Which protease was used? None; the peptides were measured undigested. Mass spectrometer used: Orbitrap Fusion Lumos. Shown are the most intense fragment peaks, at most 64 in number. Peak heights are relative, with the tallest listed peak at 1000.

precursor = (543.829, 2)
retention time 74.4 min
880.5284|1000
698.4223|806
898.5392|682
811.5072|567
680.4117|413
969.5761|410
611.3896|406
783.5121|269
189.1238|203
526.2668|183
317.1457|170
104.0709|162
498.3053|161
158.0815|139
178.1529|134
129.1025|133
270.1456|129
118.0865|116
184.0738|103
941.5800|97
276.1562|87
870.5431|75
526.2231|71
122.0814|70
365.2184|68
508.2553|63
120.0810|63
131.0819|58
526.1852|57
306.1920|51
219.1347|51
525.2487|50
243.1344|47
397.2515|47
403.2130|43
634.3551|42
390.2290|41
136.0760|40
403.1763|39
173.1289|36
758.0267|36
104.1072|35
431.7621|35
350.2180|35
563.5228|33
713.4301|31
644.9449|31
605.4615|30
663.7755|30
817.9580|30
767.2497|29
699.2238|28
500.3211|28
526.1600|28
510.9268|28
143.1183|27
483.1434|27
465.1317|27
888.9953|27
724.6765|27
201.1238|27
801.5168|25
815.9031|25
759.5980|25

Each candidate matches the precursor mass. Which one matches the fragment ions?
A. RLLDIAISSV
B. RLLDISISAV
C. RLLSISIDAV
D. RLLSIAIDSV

Select B (RLLDISISAV). The b and y ions that match come to 5 for A, 9 for B, 5 for C and 2 for D.

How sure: almost certain, 99%
What each peak is: {"b8-H2O": 880.5284, "b6": 698.4223, "b8": 898.5392, "b7": 811.5072, "b6-H2O": 680.4117, "b9": 969.5761, "b5": 611.3896, "a7": 783.5121, "y2": 189.1238, "b4": 498.3053, "y1": 118.0865, "a9": 941.5800, "y3": 276.1562, "a8": 870.5431, "b7-H2O++": 397.2515, "internal IS-CO": 173.1289, "internal IS": 201.1238}